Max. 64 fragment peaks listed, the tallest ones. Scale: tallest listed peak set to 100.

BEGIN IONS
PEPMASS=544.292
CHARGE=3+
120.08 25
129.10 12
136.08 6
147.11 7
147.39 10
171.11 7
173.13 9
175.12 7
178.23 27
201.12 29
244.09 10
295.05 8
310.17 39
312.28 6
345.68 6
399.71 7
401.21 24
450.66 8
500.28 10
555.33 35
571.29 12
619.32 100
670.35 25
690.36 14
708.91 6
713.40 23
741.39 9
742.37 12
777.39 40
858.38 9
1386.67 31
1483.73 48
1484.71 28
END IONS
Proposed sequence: SLQQNVALSAPIM[Oxidation]SR
Assignment confidence: very high
Close rivals: none
Monoisotopic mass: 1629.8508 Da; Intensity explained: 54%; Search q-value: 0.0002; Order not shown by the fragments: S1-L2, Q3-N5, P11-S14
Explained peaks: 171.11 -> internal-VA, 173.13 -> a2, 175.12 -> y1, 201.12 -> b2, 310.17 -> y5(2+), 555.33 -> y5-CH4SO, 571.29 -> b5, 619.32 -> y5, 670.35 -> b6, 690.36 -> y6, 713.40 -> a7, 741.39 -> b7, 777.39 -> y7

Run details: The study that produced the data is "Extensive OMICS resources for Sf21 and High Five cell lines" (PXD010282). Species listed for the study: Spodoptera frugiperda and Trichoplusia ni. Sample conditions: strain: High Five; material: cells; extract: tryptic peptides, high pH reversed-phase prefractionated; method: MaxQuant Andromeda peak list, HCD FTMS. The proteins had been digested by trypsin. Note that fragments of known charge are reported as if singly charged.